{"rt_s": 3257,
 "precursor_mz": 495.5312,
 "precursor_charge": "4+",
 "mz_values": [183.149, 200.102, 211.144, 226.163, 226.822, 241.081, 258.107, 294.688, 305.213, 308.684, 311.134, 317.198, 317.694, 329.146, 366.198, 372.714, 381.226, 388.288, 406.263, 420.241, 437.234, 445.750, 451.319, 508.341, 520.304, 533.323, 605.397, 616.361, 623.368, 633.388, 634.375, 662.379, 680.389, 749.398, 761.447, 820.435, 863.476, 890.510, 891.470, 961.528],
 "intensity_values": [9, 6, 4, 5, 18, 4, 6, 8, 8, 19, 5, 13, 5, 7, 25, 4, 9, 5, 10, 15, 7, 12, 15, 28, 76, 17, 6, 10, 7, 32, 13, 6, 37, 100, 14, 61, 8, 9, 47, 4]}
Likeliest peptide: (+304.21)-TNLQEAQPLGN(+0.98)GK(+304.21)
P(correct): 99%
Formula: C73[13C]14H145N19[15N]4O28
Calculated mass: 1978.0981 Da
Neutral mass: 1978.096 Da
Order not shown by the fragments: E5-A6, Q7-L9
What each peak is: 226.163 [y1^2], 305.213 [tag ion], 311.134 [internal QEA-H2O], 329.146 [internal QEA], 406.263 [b1], 451.319 [y1], 508.341 [y2], 520.304 [b2], 605.397 [a3], 616.361 [b3-NH3], 623.368 [y3], 633.388 [b3], 662.379 [y4-H2O], 680.389 [y4], 761.447 [b4], 961.528 [b6]

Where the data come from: Protein digestion was performed with trypsin. Data acquired on Orbitrap Fusion Lumos.